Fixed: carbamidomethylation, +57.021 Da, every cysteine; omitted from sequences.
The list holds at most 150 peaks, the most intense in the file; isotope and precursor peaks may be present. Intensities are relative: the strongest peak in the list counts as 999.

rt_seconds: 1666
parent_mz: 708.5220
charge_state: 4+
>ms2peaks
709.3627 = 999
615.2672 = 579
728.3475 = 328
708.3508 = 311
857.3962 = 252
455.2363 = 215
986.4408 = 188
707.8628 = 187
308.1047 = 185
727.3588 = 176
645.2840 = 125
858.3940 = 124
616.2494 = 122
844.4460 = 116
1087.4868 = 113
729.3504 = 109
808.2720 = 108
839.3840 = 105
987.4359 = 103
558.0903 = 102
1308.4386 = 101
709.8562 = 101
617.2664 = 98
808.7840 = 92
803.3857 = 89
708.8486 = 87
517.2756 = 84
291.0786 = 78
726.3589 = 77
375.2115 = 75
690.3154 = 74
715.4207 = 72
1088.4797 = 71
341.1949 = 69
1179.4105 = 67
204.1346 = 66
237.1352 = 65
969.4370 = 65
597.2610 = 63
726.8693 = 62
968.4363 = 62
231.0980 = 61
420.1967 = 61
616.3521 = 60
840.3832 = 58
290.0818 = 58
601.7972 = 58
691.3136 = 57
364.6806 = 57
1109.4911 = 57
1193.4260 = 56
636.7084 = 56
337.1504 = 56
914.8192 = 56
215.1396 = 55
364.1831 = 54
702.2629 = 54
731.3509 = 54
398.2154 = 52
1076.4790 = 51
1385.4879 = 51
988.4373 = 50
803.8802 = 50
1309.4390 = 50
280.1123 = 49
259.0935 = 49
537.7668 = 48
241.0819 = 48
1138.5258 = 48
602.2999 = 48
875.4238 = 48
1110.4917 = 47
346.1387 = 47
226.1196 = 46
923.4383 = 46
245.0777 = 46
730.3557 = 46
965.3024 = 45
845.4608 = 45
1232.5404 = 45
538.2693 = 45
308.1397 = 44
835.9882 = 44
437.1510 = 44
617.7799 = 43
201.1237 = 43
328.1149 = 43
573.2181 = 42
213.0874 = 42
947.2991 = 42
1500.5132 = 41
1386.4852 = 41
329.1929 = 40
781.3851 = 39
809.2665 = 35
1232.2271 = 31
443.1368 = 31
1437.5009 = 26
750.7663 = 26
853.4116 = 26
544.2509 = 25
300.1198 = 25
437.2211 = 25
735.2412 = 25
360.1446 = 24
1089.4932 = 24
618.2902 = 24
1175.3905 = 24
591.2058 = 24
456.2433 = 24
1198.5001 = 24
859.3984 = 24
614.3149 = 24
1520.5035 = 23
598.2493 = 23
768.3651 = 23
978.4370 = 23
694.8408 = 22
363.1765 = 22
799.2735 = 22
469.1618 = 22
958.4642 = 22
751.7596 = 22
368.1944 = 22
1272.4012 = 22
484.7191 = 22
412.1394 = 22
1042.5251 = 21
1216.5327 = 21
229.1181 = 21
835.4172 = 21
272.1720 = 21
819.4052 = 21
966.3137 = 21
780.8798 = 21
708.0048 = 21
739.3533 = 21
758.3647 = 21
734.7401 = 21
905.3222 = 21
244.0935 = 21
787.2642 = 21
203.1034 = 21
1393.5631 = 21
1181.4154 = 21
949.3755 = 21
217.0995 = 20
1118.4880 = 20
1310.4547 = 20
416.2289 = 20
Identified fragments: y2 +GK (204.1346), y3 +H (341.1949), y4 +G (398.2154), y5 +G (455.2363), y6 +C (615.2672), y6++ (308.1397), y7 +I (728.3475), y7++ (364.6806), y8 +E (857.3962), y9 +E (986.4408), y10 +T (1087.4868), y10++ (544.2509), y11 +E (1216.5327), b2 +FC (308.1047), b3 +E (437.1510), b9 (1272.4012), b9++ (636.7084), b10 +I (1385.4879), b11 +D (1500.5132), b11++ (750.7663), b12++ +D (808.2720), y6-NH3 (598.2493), y8-H2O (839.3840), y8-H2O++ (420.1967), y9-H2O (968.4363), y9-H2O++ (484.7191), y11-H2O (1198.5001), b12-H2O++ (799.2735), b14-NH3++ (914.8192), a2 (280.1123), ID-CO internal (201.1237), ET-CO internal (203.1034), ET-H2O internal (213.0874), ID internal (229.1181), ET internal (231.0980), EE-H2O internal (241.0819), DE internal (245.0777), EE internal (259.0935), CE internal (290.0818), CGGH internal (412.1394), y5 13C (456.2433), y7 13C (729.3504), y7 13C2 (730.3557), y8-H2O 13C (840.3832), y8 13C (858.3940), y8 13C2 (859.3984), y9-H2O 13C (969.4370), y9 13C (987.4359), y9 13C2 (988.4373), b10 13C (1386.4852)
Assignment: FCECDDRECIDDETEEICGGHGK (confidence 0.99)
Formula: C110H167N33O47S4
Cleavages seen: 15 of 22
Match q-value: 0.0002
Organism: Homo sapiens
Precursor neutral mass: 2830.059 Da

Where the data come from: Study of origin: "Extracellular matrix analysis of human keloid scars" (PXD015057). Species of origin: Homo sapiens. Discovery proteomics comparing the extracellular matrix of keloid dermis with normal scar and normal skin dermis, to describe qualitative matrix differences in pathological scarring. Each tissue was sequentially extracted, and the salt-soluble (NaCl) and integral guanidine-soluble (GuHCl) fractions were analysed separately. Experimental condition: material: dermis (de-epithelialized skin); extract: 0.5 M sodium chloride (loosely bound ECM fraction). Digestion was done with trypsin. The instrument was Q Exactive.